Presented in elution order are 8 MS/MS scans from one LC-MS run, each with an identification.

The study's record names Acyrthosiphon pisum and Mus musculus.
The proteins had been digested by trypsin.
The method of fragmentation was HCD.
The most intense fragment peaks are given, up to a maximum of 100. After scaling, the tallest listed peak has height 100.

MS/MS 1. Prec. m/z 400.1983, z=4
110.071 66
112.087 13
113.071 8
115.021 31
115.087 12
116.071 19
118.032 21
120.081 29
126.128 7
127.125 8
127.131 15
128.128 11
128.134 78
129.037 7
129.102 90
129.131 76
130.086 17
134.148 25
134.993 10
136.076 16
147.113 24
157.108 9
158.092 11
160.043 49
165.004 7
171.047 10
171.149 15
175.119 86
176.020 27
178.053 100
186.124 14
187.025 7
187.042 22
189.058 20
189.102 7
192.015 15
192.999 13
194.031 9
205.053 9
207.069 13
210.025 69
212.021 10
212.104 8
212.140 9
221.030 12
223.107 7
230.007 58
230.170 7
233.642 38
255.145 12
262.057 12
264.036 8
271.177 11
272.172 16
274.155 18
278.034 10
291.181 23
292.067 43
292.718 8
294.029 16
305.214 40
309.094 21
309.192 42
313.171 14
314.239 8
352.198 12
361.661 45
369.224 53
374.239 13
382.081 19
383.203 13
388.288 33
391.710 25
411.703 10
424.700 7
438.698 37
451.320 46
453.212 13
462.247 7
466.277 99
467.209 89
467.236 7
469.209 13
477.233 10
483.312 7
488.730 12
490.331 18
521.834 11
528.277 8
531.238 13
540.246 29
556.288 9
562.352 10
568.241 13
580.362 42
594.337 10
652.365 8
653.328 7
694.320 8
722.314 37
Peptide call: HRGGC[+57.0215]PGPGGAGAPPPR
Chance of being right: 99%
Monoisotopic mass: 1596.7692 Da; Matched intensity: 30%; Bond coverage: 10 of 16; Protein: Phosphatidate cytidylyltransferase 1 (Cds1, P98191); Residues the ladder does not order: H1-C5, P6-G7, P8-G9
Ions assigned: 110.071 imm H, 112.087 imm R-NH3, 157.108 y1-H2O, 158.092 y1-NH3, 175.119 y1, 212.104 int(GPG), 233.642 y4^2, 255.145 y2-NH3, 272.172 y2, 352.198 y3-NH3, 361.661 b7^2, 369.224 y3, 438.698 b9^2, 466.277 y4, 467.209 b10^2, 531.238 b12^2, 540.246 a5, 568.241 b5, 594.337 y6, 694.320 a7, 722.314 b7

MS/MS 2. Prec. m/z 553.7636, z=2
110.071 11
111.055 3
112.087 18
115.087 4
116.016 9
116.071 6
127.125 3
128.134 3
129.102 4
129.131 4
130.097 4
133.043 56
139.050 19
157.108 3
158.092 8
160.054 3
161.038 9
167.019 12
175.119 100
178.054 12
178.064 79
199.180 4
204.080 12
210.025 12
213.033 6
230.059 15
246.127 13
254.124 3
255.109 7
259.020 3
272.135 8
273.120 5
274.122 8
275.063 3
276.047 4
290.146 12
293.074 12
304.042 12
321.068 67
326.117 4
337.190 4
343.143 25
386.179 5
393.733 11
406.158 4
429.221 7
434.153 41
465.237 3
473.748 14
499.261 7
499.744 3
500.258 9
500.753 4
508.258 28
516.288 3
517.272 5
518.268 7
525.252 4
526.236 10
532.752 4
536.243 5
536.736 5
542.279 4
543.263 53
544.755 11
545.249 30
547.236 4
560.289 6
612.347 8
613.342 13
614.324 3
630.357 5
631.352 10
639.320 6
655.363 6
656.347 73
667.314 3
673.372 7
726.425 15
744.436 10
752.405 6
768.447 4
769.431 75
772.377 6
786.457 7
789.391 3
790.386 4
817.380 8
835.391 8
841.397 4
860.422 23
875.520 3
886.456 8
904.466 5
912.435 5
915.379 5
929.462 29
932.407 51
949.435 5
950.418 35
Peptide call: C[+57.0215]C[+57.0215]LINRDR
Chance of being right: 99%
Monoisotopic mass: 1105.5121 Da; Matched intensity: 58%; Bond coverage: 6 of 7; Protein: GRAM domain-containing protein 4 (Gramd4, Q8CB44); Residues the ladder does not order: N5-R6
Ions assigned: 112.087 imm R-NH3, 133.043 a1, 157.108 y1-H2O, 158.092 y1-NH3, 175.119 y1, 246.127 int(C[+57.0215]L-CO), 272.135 y2-H2O, 273.120 y2-NH3, 274.122 int(C[+57.0215]L), 290.146 y2, 293.074 a2, 321.068 b2, 337.190 y5^2, 386.179 int(NRD), 393.733 y6^2, 406.158 a3, 429.221 y3-NH3, 434.153 b3, 465.237 y7-NH3^2, 473.748 y7^2, 499.261 int(INRD), 542.279 y4-H2O, 543.263 y4-NH3, 544.755 p-H2O^2, 545.249 p-NH3^2, 547.236 b4, 560.289 y4, 655.363 y5-H2O, 656.347 y5-NH3, 673.372 y5, 768.447 y6-H2O, 769.431 y6-NH3, 786.457 y6, 789.391 a6, 817.380 b6, 915.379 b7-NH3, 929.462 y7-NH3, 932.407 b7

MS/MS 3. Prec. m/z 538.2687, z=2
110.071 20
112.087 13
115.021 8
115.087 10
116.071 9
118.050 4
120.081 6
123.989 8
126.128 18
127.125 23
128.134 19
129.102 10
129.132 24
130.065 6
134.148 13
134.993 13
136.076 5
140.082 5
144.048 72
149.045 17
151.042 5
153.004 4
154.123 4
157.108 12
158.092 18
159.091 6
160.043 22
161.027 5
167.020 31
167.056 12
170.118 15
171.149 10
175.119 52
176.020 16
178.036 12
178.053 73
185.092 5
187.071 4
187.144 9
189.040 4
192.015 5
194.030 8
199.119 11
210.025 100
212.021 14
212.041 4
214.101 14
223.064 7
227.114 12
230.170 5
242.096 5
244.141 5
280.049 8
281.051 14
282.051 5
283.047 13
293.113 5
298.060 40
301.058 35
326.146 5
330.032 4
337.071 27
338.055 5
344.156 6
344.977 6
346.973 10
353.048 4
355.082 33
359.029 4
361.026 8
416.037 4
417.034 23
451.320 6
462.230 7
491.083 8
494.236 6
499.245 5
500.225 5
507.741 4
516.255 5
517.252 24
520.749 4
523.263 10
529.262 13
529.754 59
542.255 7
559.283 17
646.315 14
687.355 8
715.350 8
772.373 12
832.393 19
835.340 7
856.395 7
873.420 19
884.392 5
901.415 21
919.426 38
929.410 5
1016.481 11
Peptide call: RSWSPTGER
Chance of being right: 99%
Monoisotopic mass: 1074.5207 Da; Matched intensity: 28%; Bond coverage: 8 of 8; Protein: Hematopoietic progenitor cell antigen CD34 (Cd34, Q64314); Residues the ladder does not order: none
Ions assigned: 112.087 imm R-NH3, 157.108 y1-H2O, 158.092 y1-NH3, 159.091 imm W, 175.119 y1, 227.114 b2-NH3, 244.141 b2, 344.156 y3-NH3, 462.230 y4, 499.245 b4-H2O, 500.225 b4-NH3, 517.252 b4, 529.262 p-H2O^2, 529.754 p-NH3^2, 542.255 y5-NH3, 559.283 y5, 646.315 y6, 687.355 a6, 715.350 b6, 772.373 b7, 832.393 y7, 873.420 a8, 884.392 b8-NH3, 901.415 b8, 919.426 y8

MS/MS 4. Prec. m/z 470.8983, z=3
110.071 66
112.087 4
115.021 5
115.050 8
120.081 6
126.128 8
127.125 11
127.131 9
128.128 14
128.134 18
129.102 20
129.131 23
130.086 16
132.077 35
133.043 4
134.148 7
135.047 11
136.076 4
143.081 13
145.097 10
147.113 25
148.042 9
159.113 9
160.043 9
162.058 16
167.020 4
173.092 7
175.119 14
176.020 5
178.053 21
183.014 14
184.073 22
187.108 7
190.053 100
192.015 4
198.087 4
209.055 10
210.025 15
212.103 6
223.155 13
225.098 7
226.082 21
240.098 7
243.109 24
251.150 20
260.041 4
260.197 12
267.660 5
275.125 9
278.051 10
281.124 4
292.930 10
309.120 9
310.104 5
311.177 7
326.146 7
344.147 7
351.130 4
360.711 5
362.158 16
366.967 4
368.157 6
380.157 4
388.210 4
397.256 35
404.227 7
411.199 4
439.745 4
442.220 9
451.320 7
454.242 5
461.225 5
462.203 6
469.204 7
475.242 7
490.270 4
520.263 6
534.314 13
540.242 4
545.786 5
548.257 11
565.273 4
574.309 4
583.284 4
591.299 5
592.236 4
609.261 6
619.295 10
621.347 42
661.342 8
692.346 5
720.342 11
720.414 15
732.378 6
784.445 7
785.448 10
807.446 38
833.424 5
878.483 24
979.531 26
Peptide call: [+42.0106]-M[+15.9949]NQTASVSHHIK
Chance of being right: 99%
Monoisotopic mass: 1409.6721 Da; Matched intensity: 47%; Bond coverage: 10 of 11; Protein: Dipeptidylpeptidase 10 (Dpp10, A0A5F8MPK1); Residues the ladder does not order: N2-Q3
Ions assigned: 110.071 imm H, 129.102 y1-H2O, 130.086 y1-NH3, 147.113 y1, 162.058 a1, 190.053 b1, 240.098 b2-CH4SO, 260.197 y2, 267.660 y4^2, 311.177 y5^2, 344.147 int(SHH-H2O), 360.711 y6^2, 362.158 int(SHH), 368.157 b3-CH4SO, 388.210 int(HHI), 397.256 y3, 404.227 y7^2, 411.199 int(SVSH), 439.745 y8^2, 461.225 int(VSHH), 469.204 b4-CH4SO, 475.242 int(SHHI), 490.270 y9^2, 534.314 y4, 540.242 b5-CH4SO, 545.786 y10-NH3^2, 621.347 y5, 720.414 y6, 807.446 y7, 878.483 y8, 979.531 y9

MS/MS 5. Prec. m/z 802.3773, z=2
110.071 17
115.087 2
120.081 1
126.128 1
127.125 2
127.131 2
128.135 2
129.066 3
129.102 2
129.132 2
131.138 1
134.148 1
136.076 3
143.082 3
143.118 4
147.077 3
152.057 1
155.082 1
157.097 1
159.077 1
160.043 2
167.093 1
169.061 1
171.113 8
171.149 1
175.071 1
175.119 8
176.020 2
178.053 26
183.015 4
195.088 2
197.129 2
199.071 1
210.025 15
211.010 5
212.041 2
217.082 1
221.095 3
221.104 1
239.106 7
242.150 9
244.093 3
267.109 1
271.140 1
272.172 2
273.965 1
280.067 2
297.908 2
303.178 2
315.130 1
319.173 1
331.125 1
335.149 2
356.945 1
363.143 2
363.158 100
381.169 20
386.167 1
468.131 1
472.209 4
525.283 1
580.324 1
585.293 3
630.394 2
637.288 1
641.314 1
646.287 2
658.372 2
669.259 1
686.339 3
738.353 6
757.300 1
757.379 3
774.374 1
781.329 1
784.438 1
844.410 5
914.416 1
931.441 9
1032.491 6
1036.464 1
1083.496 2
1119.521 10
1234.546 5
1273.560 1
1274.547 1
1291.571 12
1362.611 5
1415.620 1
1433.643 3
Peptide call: VAAAGDSTSSATLHC[+57.0215]R
Chance of being right: 99%
Monoisotopic mass: 1602.7420 Da; Matched intensity: 32%; Bond coverage: 14 of 15; Protein: Nephrin (Nphs1, Q9QZS7); Residues the ladder does not order: V1-A2
Ions assigned: 110.071 imm H, 143.118 a2, 171.113 b2, 175.119 y1, 242.150 b3, 244.093 int(AGD), 271.140 int(AAAG), 315.130 int(AAGD), 331.125 int(AGDS), 335.149 y2, 472.209 y3, 585.293 y4, 637.288 y12-H2O^2, 646.287 y12^2, 686.339 y5, 757.379 y6, 844.410 y7, 914.416 y8-NH3, 931.441 y8, 1032.491 y9, 1119.521 y10, 1234.546 y11, 1273.560 y12-H2O, 1274.547 y12-NH3, 1291.571 y12, 1362.611 y13, 1415.620 y14-H2O, 1433.643 y14

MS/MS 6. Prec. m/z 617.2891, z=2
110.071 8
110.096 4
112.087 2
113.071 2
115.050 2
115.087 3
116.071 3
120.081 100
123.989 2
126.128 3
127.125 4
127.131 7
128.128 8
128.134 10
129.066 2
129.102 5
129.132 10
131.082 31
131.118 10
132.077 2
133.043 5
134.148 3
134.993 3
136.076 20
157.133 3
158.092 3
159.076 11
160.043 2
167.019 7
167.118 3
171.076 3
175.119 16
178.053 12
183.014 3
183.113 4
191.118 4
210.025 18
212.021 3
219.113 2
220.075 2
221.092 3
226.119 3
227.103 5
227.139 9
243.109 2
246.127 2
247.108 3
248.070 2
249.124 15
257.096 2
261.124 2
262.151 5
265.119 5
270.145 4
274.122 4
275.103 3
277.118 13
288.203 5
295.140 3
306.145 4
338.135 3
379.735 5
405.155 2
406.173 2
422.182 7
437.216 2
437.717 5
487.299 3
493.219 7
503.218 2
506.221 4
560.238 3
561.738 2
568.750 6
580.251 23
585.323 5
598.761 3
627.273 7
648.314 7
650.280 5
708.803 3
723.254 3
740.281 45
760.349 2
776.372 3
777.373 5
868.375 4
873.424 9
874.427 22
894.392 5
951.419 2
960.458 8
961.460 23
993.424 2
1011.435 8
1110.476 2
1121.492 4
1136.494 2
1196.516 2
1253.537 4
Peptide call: LC[+57.0215]SPQC[+57.0215]AEIR
Chance of being right: 90%
Monoisotopic mass: 1232.5642 Da; Matched intensity: 9%; Bond coverage: 6 of 9; Protein: NACHT, LRR and PYD domains-containing protein 6 (Nlrp6, Q91WS2); Residues the ladder does not order: L1-C2, C6-E8
Ions assigned: 112.087 imm R-NH3, 133.043 imm C(cam), 158.092 y1-NH3, 175.119 y1, 246.127 a2, 274.122 b2, 288.203 y2, 437.216 y7^2, 648.314 y5, 776.372 y6, 873.424 y7, 960.458 y8

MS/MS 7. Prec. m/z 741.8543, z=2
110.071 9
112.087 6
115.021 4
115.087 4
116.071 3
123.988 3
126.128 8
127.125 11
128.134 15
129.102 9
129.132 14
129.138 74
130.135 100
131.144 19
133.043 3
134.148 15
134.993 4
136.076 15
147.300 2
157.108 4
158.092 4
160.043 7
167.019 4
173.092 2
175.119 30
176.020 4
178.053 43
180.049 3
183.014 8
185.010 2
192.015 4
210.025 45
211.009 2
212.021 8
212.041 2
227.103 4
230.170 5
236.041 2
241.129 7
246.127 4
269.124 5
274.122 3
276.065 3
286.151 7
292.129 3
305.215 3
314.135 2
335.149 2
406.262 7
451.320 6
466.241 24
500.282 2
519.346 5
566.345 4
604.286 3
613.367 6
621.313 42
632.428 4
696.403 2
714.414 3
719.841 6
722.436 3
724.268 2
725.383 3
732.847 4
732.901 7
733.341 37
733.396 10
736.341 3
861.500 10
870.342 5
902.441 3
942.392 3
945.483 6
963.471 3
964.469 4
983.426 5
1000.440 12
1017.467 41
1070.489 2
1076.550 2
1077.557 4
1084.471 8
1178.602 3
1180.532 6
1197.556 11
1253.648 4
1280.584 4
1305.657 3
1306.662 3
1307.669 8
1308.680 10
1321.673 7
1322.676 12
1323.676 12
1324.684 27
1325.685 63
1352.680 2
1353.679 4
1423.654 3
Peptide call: RELTLEC[+57.0215]DYQR
Chance of being right: 99%
Monoisotopic mass: 1481.6933 Da; Matched intensity: 24%; Bond coverage: 8 of 10; Protein: Atypical kinase COQ8A, mitochondrial (Coq8a, Q60936); Residues the ladder does not order: R1-E2, E6-C7
Ions assigned: 112.087 imm R-NH3, 133.043 imm C(cam), 136.076 imm Y, 157.108 y1-H2O, 158.092 y1-NH3, 175.119 y1, 269.124 b2-NH3, 286.151 b2, 466.241 y3, 500.282 b4, 613.367 b5, 724.268 y5-NH3, 725.383 b6-NH3, 732.847 p-H2O^2, 733.341 p-NH3^2, 870.342 y6, 902.441 b7, 983.426 y7, 1000.440 b8-NH3, 1017.467 b8, 1084.471 y8, 1180.532 b9, 1197.556 y9

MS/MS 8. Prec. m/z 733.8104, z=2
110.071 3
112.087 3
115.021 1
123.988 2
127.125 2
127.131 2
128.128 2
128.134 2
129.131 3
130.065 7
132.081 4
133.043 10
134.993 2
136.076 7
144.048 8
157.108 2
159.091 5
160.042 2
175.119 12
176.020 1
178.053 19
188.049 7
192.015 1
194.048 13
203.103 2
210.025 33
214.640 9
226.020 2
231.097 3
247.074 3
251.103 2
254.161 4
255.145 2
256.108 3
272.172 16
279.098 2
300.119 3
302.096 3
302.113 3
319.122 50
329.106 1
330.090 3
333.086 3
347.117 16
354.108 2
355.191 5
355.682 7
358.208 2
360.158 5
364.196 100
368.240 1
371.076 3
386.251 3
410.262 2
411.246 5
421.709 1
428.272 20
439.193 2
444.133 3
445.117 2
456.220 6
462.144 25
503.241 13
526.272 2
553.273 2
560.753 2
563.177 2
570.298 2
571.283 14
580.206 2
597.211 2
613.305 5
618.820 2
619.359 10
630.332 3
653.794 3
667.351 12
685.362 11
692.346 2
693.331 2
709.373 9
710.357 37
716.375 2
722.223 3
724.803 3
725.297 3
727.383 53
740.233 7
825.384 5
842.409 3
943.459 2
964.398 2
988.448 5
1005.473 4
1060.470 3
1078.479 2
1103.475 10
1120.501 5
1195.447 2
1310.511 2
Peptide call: C[+57.0215]WDYDPSDRPR
Chance of being right: 99%
Monoisotopic mass: 1465.6045 Da; Matched intensity: 68%; Bond coverage: 9 of 10; Protein: Protein-tyrosine kinase 2-beta (Ptk2b, Q9QVP9); Residues the ladder does not order: S7-D8
Ions assigned: 112.087 imm R-NH3, 133.043 a1, 136.076 imm Y, 157.108 y1-H2O, 159.091 imm W, 175.119 y1, 251.103 int(DY-CO), 254.161 y2-H2O, 255.145 y2-NH3, 272.172 y2, 279.098 int(DY), 300.119 int(DPS), 302.113 int(WD), 319.122 a2, 329.106 b2-H2O, 347.117 b2, 355.191 y6-H2O^2, 355.682 y6-NH3^2, 364.196 y6^2, 410.262 y3-H2O, 411.246 y3-NH3, 421.709 y7^2, 428.272 y3, 444.133 b3-H2O, 456.220 int(PSDR), 462.144 b3, 503.241 y8^2, 526.272 y4-NH3, 553.273 int(PSDRP), 560.753 y9^2, 580.206 int(WDYD), 613.305 y5-NH3, 630.332 y5, 653.794 y10^2, 709.373 y6-H2O, 710.357 y6-NH3, 722.223 b5-H2O, 724.803 p-H2O^2, 725.297 p-NH3^2, 727.383 y6, 740.233 b5, 825.384 y7-NH3, 842.409 y7, 988.448 y8-NH3, 1005.473 y8, 1103.475 y9-NH3, 1120.501 y9, 1195.447 b9